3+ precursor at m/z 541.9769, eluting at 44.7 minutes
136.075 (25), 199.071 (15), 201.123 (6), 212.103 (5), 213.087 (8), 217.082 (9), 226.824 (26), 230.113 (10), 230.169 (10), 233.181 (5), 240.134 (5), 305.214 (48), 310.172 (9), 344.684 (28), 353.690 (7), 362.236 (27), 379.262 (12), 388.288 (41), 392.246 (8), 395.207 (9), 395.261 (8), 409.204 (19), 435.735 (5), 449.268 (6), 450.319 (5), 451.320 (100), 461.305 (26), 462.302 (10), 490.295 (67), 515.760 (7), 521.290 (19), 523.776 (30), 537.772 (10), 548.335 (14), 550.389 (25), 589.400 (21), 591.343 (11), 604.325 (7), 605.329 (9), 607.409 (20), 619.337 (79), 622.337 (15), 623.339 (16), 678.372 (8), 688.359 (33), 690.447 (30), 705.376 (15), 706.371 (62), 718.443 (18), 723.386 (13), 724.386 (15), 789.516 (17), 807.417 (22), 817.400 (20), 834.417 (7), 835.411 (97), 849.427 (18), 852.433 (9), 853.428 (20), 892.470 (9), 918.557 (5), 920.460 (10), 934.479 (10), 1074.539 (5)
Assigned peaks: 451.320 y1, 550.389 y2, 607.409 y3, 690.447 y4, 789.516 y5, 395.261 y5^2+, 918.557 y6, 362.236 b1, 490.295 b2, 619.337 b3, 706.371 b4, 835.411 b5, 934.479 b6, 1074.539 b8, 589.400 y3-H2O, 623.339 y9-NH3^2+, 688.359 b4-H2O, 817.400 b5-H2O, 462.302 a2, 591.343 a3, 678.372 a4, 807.417 a5, 199.071 internal ES-H2O, 217.082 internal ES, 240.134 internal VT(-h2o)G, 305.214 whole tag
Putative peptide: (tmtpro)-GQESEVT(-h2o)GVK(tmtpro)
Certainty: 0.90
Modifications: a TMTpro tag on the N-terminus, dehydration on T7 and a TMTpro tag on K10; Formula: C58[13C]14H120N14[15N]4O23; Precursor error: -2.2 ppm; Bond coverage: 9 of 9; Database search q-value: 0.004; Stretches of unproven order: none

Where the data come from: The protease used was trypsin. The measurements were made on Orbitrap Fusion Lumos.